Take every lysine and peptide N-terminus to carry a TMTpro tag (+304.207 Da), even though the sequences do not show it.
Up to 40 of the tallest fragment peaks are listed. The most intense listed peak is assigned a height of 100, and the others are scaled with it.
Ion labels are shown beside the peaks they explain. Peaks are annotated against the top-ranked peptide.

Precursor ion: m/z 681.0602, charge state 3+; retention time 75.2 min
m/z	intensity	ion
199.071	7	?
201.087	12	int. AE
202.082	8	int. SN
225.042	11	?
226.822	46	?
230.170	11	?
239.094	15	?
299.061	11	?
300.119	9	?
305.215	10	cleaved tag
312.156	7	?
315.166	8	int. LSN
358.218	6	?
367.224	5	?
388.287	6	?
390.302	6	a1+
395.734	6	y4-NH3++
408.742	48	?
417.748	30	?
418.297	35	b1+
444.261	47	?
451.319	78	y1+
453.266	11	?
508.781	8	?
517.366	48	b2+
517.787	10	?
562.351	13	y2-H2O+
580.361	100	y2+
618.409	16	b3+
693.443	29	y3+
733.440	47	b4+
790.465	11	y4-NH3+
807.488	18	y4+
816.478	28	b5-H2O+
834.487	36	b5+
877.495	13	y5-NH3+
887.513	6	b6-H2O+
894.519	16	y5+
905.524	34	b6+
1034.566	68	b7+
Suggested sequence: IVTDTAELSNLEK
Certainty: 99%
Could also be: n/a
Mods: only the fixed ones | Formula: C77[13C]14H155N17[15N]4O30 | Error: -0.6 ppm | Intensity explained: 69% | Backbone bonds with an ion: 12 of 12 | Taxon: Bdellovibrio bacteriovorus | Neutral mass: 2040.159 Da

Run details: The biological source of the sample is Bdellovibrio bacteriovorus HD100. Sample details: strain: HD100 and K-12 MG1655; material: cell pellet; genotype: wild type; medium: Ca/HEPES buffer. The enzyme used for digestion was trypsin. The data come from Orbitrap Fusion Lumos.